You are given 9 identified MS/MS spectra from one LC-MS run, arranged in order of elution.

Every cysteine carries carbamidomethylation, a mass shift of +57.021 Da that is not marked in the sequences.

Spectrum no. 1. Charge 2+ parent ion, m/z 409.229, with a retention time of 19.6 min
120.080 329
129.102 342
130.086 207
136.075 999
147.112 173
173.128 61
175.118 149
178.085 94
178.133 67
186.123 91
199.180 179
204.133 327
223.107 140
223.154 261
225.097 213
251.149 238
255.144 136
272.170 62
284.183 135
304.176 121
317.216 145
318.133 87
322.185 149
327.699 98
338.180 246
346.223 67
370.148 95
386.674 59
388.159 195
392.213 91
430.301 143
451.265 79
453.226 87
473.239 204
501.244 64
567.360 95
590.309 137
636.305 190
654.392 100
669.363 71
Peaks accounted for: 147.112 y1 | 204.133 y2 | 317.216 y3 | 430.301 y4 | 567.360 y5 | 284.183 y5++ | 654.392 y6 | 327.699 y6++ | 388.159 b3 | 501.244 b4 | 129.102 y1-H2O | 130.086 y1-NH3 | 186.123 y2-H2O | 370.148 b3-H2O | 223.107 a2 | 223.154 HL-CO internal | 225.097 SH internal | 251.149 HL internal | 338.180 SHL internal | 451.265 SHLI internal | 136.075 imm. Y
Top hit: YSHLIGK (confidence 0.99)
Calculated mass: 816.4494 Da; Taxon: Mus musculus

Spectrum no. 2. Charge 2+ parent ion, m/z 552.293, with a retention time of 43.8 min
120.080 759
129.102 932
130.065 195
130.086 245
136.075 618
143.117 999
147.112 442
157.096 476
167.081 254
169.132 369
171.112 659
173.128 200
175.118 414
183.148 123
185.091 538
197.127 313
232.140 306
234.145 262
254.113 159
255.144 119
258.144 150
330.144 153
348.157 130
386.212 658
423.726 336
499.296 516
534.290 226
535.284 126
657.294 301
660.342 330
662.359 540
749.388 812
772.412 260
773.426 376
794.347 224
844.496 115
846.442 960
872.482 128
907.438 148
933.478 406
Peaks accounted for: 175.118 y1 | 386.212 y4 | 499.296 y5 | 662.359 y6 | 749.388 y7 | 846.442 y8 | 423.726 y8++ | 933.478 y9 | 171.112 b2 | 258.144 b3 | 255.144 y2-NH3 | 143.117 a2 | 157.096 SP-CO internal | 167.081 SP-H2O internal | 185.091 SP internal | 330.144 PSY-H2O internal | 348.157 PSY internal | 136.075 imm. Y
Top hit: GLSPSYLGGPR (confidence 0.99)
Calculated mass: 1102.5771 Da; Taxon: Mus musculus

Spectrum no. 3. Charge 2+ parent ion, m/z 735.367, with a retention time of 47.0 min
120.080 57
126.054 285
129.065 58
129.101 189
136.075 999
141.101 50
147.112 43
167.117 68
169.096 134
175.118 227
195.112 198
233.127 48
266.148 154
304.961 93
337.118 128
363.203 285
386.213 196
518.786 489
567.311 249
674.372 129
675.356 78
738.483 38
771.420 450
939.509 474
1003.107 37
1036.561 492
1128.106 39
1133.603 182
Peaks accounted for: 175.118 y1 | 674.372 y6 | 771.420 y7 | 386.213 y7++ | 939.509 y9 | 1036.561 y10 | 518.786 y10++ | 1133.603 y11 | 567.311 y11++ | 337.118 b2 | 141.101 PA-CO internal | 167.117 PP-CO internal | 169.096 PA internal | 195.112 PP internal | 266.148 PPA internal | 363.203 PPPA internal | 136.075 imm. Y
Top hit: [+42.0106]-MYPPPAPPPAPHR (confidence 0.99)
Calculated mass: 1468.7285 Da; Taxon: Mus musculus

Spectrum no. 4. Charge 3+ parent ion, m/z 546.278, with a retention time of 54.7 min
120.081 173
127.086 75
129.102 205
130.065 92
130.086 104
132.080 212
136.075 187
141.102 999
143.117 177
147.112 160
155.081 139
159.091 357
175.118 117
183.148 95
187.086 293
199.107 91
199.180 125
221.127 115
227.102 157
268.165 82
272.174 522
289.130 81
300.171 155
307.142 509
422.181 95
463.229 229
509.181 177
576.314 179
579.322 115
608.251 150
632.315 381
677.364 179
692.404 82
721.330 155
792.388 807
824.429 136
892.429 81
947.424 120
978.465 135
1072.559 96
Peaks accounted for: 175.118 y1 | 422.181 y3 | 632.315 y5 | 1072.559 y9 | 892.429 b8 | 143.117 a2
Top hit: GLQEHPMVLPICSR (confidence 0.90)
Calculated mass: 1635.8225 Da; Taxon: Mus musculus

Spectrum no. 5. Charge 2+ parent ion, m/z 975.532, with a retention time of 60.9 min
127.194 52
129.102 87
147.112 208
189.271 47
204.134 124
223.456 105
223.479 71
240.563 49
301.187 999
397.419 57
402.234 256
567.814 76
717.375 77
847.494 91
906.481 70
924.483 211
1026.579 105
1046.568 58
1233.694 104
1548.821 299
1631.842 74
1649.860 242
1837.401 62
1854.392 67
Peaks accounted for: 147.112 y1 | 204.134 y2 | 301.187 y3 | 402.234 y4 | 717.375 y7 | 1026.579 y10 | 924.483 b8 | 567.814 b10++ | 1233.694 b11 | 1548.821 b14 | 129.102 y1-H2O | 906.481 b8-H2O
Top hit: RESHSILTPLVSLDTPGK (confidence 0.90)
Calculated mass: 1949.0582 Da; Taxon: Mus musculus

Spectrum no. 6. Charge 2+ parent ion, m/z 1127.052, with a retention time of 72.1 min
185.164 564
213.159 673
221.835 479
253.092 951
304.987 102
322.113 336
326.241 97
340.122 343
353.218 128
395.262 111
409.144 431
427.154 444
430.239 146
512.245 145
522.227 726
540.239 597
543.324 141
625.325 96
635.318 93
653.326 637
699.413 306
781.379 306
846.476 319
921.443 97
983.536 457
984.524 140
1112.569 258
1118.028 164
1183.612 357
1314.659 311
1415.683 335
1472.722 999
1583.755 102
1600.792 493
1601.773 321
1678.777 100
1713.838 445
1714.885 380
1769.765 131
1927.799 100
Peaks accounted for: 430.239 y4 | 543.324 y5 | 699.413 y7 | 846.476 y8 | 983.536 y9 | 1112.569 y10 | 1183.612 y11 | 1314.659 y12 | 1415.683 y13 | 1472.722 y14 | 1600.792 y15 | 1713.838 y16 | 253.092 b2 | 340.122 b3 | 427.154 b4 | 540.239 b5 | 653.326 b6 | 781.379 b7 | 1583.755 y15-NH3 | 322.113 b3-H2O | 409.144 b4-H2O | 522.227 b5-H2O | 635.318 b6-H2O | 921.443 b9-H2O | 512.245 a5 | 625.325 a6 | 1118.028 precursor-H2O++ | 185.164 VL-CO internal | 213.159 VL internal
Top hit: DHSSLLQGTMAEHFGVLTGPR (confidence 0.99)
Calculated mass: 2252.1008 Da; Taxon: Mus musculus

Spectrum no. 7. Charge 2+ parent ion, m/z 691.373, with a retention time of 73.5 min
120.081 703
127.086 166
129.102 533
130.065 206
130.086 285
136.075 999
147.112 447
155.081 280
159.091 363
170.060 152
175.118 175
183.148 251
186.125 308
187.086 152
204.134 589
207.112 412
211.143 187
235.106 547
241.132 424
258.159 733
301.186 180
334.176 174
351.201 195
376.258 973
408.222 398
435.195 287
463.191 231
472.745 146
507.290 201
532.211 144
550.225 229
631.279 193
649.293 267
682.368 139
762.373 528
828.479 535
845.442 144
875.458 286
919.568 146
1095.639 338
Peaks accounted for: 147.112 y1 | 204.134 y2 | 351.201 y3 | 408.222 y4 | 507.290 y5 | 463.191 b4 | 550.225 b5 | 649.293 b6 | 762.373 b7 | 875.458 b8 | 129.102 y1-H2O | 130.086 y1-NH3 | 186.125 y2-H2O | 334.176 y3-NH3 | 532.211 b5-H2O | 631.279 b6-H2O | 435.195 a4 | 682.368 precursor-H2O++ | 120.081 imm. F
Top hit: [-17.0265]-QVDHSVLLVGFGK (confidence 0.99)
Calculated mass: 1380.7402 Da; Taxon: Mus musculus

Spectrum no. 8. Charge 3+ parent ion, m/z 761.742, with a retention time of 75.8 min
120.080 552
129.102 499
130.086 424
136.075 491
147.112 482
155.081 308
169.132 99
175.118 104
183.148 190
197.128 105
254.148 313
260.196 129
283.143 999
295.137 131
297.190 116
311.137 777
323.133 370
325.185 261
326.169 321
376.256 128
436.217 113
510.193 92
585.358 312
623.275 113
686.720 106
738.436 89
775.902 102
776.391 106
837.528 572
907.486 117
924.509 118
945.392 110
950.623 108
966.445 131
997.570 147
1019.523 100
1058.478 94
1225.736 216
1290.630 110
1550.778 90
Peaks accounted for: 147.112 y1 | 837.528 y8 | 950.623 y9 | 1225.736 y11 | 738.436 y13++ | 924.509 y16++ | 686.720 y18+++ | 323.133 b3 | 436.217 b4 | 945.392 b8 | 1058.478 b9 | 1019.523 b18++ | 129.102 y1-H2O | 130.086 y1-NH3 | 295.137 a3 | 325.185 NPL internal | 326.169 PLD internal | 510.193 DEQH internal | 120.080 imm. F
Top hit: [-17.0265]-QNPLDEQHIFQLPVRPAAVK (confidence 0.90)
Calculated mass: 2282.2172 Da; Taxon: Mus musculus

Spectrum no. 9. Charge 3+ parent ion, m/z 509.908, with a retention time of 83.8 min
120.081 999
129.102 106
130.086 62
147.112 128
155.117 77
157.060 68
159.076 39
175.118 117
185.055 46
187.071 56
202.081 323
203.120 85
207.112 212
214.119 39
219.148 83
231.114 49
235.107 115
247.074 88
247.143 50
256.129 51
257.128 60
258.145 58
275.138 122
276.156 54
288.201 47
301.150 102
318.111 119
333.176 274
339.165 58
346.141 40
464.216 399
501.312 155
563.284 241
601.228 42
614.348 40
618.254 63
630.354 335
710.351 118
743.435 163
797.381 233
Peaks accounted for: 147.112 y1 | 276.156 y2 | 333.176 y3 | 464.216 y4 | 563.284 y5 | 710.351 y6 | 797.381 y7 | 202.081 b2 | 301.150 b3 | 618.254 b6 | 129.102 y1-H2O | 130.086 y1-NH3 | 258.145 y2-H2O | 185.055 b2-NH3 | 601.228 b6-NH3 | 159.076 DA-CO internal | 187.071 DA internal | 203.120 VM-CO internal | 207.112 SF-CO internal | 214.119 NV internal | 219.148 FV-CO internal | 231.114 VM internal | 235.107 SF internal | 247.074 MD internal | 247.143 FV internal | 318.111 MDA internal | 346.141 VMD internal | 120.081 imm. F
Top hit: SNVMDALSFVMGEK (confidence 0.99)
Calculated mass: 1526.7109 Da; Taxon: Mus musculus

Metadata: The biological source of the sample is Mus musculus. The enzyme used for digestion was trypsin. Precursors were fragmented using HCD; instrument: Q Exactive HF.